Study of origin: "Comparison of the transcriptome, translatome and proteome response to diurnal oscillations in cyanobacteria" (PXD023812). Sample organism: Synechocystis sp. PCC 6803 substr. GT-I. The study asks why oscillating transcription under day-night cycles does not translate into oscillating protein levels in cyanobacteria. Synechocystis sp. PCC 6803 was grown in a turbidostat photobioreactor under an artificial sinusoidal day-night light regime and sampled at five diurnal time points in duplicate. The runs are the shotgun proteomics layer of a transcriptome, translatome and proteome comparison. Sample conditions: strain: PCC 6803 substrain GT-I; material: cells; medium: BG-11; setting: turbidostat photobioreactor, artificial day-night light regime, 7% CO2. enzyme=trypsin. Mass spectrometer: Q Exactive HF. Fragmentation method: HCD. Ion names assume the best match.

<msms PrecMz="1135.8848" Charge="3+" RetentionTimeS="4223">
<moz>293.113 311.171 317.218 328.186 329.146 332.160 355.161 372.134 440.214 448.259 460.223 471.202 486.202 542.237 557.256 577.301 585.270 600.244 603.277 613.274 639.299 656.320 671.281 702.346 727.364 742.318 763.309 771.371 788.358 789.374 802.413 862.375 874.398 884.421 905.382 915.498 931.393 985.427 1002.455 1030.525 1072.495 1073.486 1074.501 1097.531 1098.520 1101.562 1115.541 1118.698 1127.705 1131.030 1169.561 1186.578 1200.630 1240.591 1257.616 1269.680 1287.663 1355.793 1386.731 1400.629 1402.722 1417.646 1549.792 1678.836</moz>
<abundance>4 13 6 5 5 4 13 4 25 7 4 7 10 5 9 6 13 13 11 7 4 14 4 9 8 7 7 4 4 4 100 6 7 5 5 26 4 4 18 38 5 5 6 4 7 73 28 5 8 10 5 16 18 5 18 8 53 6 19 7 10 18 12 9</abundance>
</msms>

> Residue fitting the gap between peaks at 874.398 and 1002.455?
The separation is 128.057, consistent with glutamine (Q) at residue mass 128.059.

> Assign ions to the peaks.
m/z 317.22: y3 +VAK
m/z 448.26: y4 +M
m/z 577.30: y5 +E
m/z 802.41: y7 +PQ
m/z 915.50: y8 +I
m/z 1030.53: y9 +D
m/z 1101.56: y10 +A
m/z 1200.63: y11 +V
m/z 1287.66: y12 +S
m/z 1386.73: y13 +V
m/z 1549.79: y14 +Y
m/z 1678.84: y15 +E
m/z 328.19: b3 +DLV
m/z 557.26: b5 +ND
m/z 656.32: b6 +V
m/z 727.36: b7 +A
m/z 874.40: b8 +M[Oxidation]
m/z 1002.46: b9 +Q
m/z 1115.54: b10 +I
m/z 1186.58: b11 +A
m/z 1257.62: b12 +A
m/z 1417.65: b13 +C[Carbamidomethyl]
m/z 639.30: b6-NH3
m/z 985.43: b9-NH3
m/z 1097.53: b10-H2O
m/z 1098.52: b10-NH3
m/z 1169.56: b11-NH3
m/z 1240.59: b12-NH3
m/z 1400.63: b13-NH3
m/z 293.11: int(EY)
m/z 311.17: int(PNV)
m/z 329.15: int(VND)
m/z 355.16: int(PQE)
m/z 372.13: int(C[Carbamidomethyl]PN)
m/z 440.21: int(PNVE)
m/z 460.22: int(AM[Oxidation]QI)
m/z 471.20: int(C[Carbamidomethyl]PNV)
m/z 486.20: int(PQEM)
m/z 585.27: int(PQEMV)
m/z 603.28: int(PNVEY)
m/z 702.35: int(PNVEYV)

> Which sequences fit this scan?
DLVNDVAM[Oxidation]QIAAC[Carbamidomethyl]PNVEYVSVADIPQEMVAK - almost certain, 99%

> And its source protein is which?
Elongation factor Ts (tsf, P74070), residues 93 to 123.